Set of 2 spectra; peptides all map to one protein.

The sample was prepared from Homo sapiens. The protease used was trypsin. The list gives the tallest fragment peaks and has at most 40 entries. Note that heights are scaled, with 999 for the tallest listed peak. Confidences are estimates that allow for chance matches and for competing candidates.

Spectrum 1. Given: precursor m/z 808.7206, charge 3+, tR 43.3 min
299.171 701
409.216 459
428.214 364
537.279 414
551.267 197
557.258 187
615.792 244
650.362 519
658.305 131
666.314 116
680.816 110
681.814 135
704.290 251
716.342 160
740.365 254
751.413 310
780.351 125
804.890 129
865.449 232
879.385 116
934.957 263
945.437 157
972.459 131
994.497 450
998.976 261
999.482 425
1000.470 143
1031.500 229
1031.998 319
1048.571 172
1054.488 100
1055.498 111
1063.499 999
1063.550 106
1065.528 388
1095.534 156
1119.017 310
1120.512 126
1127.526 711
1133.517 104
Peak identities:
| m/z | ion |
|---|---|
| 409.22 | y3 +SFR |
| 537.28 | y4 +Q |
| 650.36 | y5 +L |
| 751.41 | y6 +T |
| 865.45 | y7 +N |
| 994.50 | y8 +E |
| 1065.53 | y9 +A |
| 740.37 | y12 2+ +REE |
| 998.98 | y16 2+ |
| 666.31 | y16 3+ |
| 1063.50 | y17 2+ +E |
| 1127.53 | y18 2+ +Q |
| 299.17 | b2 +(+57.02)-LQ |
| 428.21 | b3 +E |
| 557.26 | b4 +E |
| 704.29 | b5 +M(+15.99) |
| 945.44 | b7 +LQ |
| 551.27 | b8 2+ +R |
| 615.79 | b9 2+ +E |
| 780.35 | b12 2+ +EAE |
| 1031.50 | y17-CH4SO 2+ |
| 1054.49 | y17-H2O 2+ |
| 1119.02 | y18-NH3 2+ |
| 879.39 | b14-NH3 2+ |
| 999.48 | y16 2+ isotope |
| 1032.00 | y17-CH4SO 2+ isotope |
Possible peptides: {"(+57.02)-LQEEM(+15.99)LQREEAENTLQSFR": "90%"}

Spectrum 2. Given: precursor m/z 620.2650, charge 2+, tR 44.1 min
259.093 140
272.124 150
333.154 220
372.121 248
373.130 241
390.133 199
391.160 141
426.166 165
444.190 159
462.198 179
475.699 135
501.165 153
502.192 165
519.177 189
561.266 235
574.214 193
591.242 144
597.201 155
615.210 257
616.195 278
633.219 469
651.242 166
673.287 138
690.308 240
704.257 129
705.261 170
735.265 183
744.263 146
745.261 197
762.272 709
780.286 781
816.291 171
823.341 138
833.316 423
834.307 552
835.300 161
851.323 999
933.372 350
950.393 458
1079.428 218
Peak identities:
| m/z | ion |
|---|---|
| 390.13 | b3 +EME |
| 519.18 | b4 +E |
| 633.22 | b5 +N |
| 780.29 | b6 +F |
| 851.32 | b7 +A |
| 950.39 | b8 +V |
| 1079.43 | b9 +E |
| 272.12 | y3-H2O |
| 372.12 | b3-H2O |
| 501.17 | b4-H2O |
| 615.21 | b5-H2O |
| 616.20 | b5-NH3 |
| 762.27 | b6-H2O |
| 833.32 | b7-H2O |
| 933.37 | b8-NH3 |
| 259.09 | internal EE |
| 333.15 | internal NFA |
| 391.16 | internal ENF |
| 462.20 | internal ENFA |
Possible peptides: {"EMEENFAVEAA": "99%"}

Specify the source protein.
Vimentin (VIM, P08670).

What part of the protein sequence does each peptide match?
LQEEMLQREEAENTLQSFR (189-207), EMEENFAVEAA (346-356).

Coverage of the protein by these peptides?
6% coverage, from 30 of 466 residues.